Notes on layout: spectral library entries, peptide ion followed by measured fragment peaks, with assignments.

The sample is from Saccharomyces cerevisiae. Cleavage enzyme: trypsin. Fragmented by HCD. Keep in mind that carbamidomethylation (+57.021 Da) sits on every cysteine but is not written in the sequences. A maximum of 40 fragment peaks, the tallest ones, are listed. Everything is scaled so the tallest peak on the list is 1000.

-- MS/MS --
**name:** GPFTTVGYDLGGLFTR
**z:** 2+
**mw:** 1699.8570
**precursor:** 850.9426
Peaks
> 120.082 <964> (immonium F)
> 129.103 <226>
> 136.077 <777> (immonium Y)
> 147.114 <220>
> 155.083 <181> (b2)
> 173.503 <984>
> 173.513 <1000>
> 175.121 <244> (y1)
> 183.151 <185>
> 197.130 <171>
> 200.142 <215>
> 201.126 <242>
> 211.146 <252>
> 216.100 <378>
> 217.084 <488>
> 228.136 <204> (internal LGG)
> 244.095 <194>
> 258.126 <288>
> 300.122 <234>
> 312.159 <223>
> 372.171 <224>
> 376.224 <186>
> 588.379 <170>
> 763.455 <211> (y7)
> 784.499 <666>
> 795.409 <310>
> 878.480 <268> (y8)
> 894.479 <212>
> 895.482 <212>
> 913.546 <287>
> 931.379 <183>
> 1012.609 <232>
> 1086.600 <182>
> 1098.567 <867> (y10)
> 1197.638 <453> (y11)
> 1212.656 <433>
> 1262.718 <179>
> 1283.692 <185>
> 1298.684 <263> (y12)
> 1399.734 <181> (y13)
Conf.: confident, 99%

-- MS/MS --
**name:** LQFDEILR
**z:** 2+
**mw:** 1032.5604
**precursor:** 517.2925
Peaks
> 86.097 <1000> (immonium L/I)
> 120.082 <123> (immonium F)
> 129.103 <52>
> 131.119 <292>
> 143.083 <120>
> 147.114 <39>
> 159.093 <37>
> 173.130 <57>
> 173.509 <49>
> 175.121 <117> (y1)
> 191.087 <128>
> 199.183 <142>
> 201.126 <51>
> 208.099 <53>
> 219.082 <118>
> 225.126 <137> (b2-17)
> 231.115 <36>
> 242.152 <270> (b2)
> 288.206 <61> (y2)
> 318.152 <58>
> 341.685 <47>
> 391.238 <81>
> 392.149 <35> (internal FDE)
> 401.291 <76> (y3)
> 417.196 <38>
> 451.745 <168> (y7-18^2+)
> 481.211 <49>
> 530.335 <176> (y4)
> 602.336 <140>
> 645.363 <183> (y5)
> 670.383 <39>
> 682.362 <90>
> 715.420 <47>
> 718.432 <38>
> 792.432 <876> (y6)
> 806.422 <75>
> 814.489 <38>
> 903.465 <150> (y7-17)
> 920.493 <91> (y7)
> 922.533 <49>
Conf.: confident, 99%

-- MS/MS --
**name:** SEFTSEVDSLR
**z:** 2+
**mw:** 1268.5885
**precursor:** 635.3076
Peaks
> 120.082 <154> (immonium F)
> 136.077 <55>
> 147.114 <74>
> 169.099 <60>
> 173.506 <69>
> 185.167 <1000>
> 186.126 <340>
> 189.089 <131> (a2)
> 213.162 <507>
> 214.121 <396>
> 217.084 <227> (b2)
> 221.131 <55>
> 249.126 <56>
> 313.191 <55>
> 325.191 <60>
> 327.206 <651>
> 328.165 <95>
> 364.155 <48> (b3)
> 375.240 <56> (y3)
> 398.281 <110>
> 420.250 <253>
> 424.260 <71>
> 426.276 <97>
> 478.273 <85>
> 490.268 <50> (y4)
> 519.320 <119>
> 565.341 <48>
> 589.337 <84> (y5)
> 637.374 <56>
> 718.381 <64> (y6)
> 729.458 <792>
> 805.413 <214> (y7)
> 843.502 <619>
> 906.462 <189> (y8)
> 942.571 <223>
> 1039.590 <50>
> 1053.531 <124> (y9)
> 1056.615 <685>
> 1155.684 <73>
> 1166.652 <50>
Conf.: confident, 99%

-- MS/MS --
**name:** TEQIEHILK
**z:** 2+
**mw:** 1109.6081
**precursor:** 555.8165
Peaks
> 84.046 <239> (immonium E-18)
> 84.082 <249> (immonium K-17)
> 86.098 <497> (immonium L/I)
> 101.072 <470> (immonium Q)
> 120.083 <341>
> 129.104 <517> (y1-18)
> 130.088 <208> (y1-17)
> 136.078 <474>
> 140.073 <153>
> 147.115 <414> (y1)
> 171.152 <414>
> 173.508 <167>
> 175.122 <217>
> 185.095 <144>
> 199.148 <148>
> 203.106 <988> (a2)
> 231.102 <547> (b2)
> 235.148 <385>
> 260.202 <233> (y2)
> 263.144 <230>
> 359.163 <234> (b3)
> 380.200 <230> (internal IEH)
> 431.769 <257> (y7-18^2+)
> 432.263 <370> (y7-17^2+)
> 496.292 <169> (y8-18^2+)
> 497.783 <177>
> 510.349 <245> (y4)
> 535.353 <171>
> 597.321 <392>
> 639.394 <375> (y5)
> 653.864 <517>
> 663.395 <169>
> 664.398 <307>
> 703.400 <1000>
> 752.480 <426> (y6)
> 764.372 <218>
> 811.373 <152>
> 863.516 <275> (y7-17)
> 880.541 <433> (y7)
> 911.519 <311>
Conf.: confident, 99%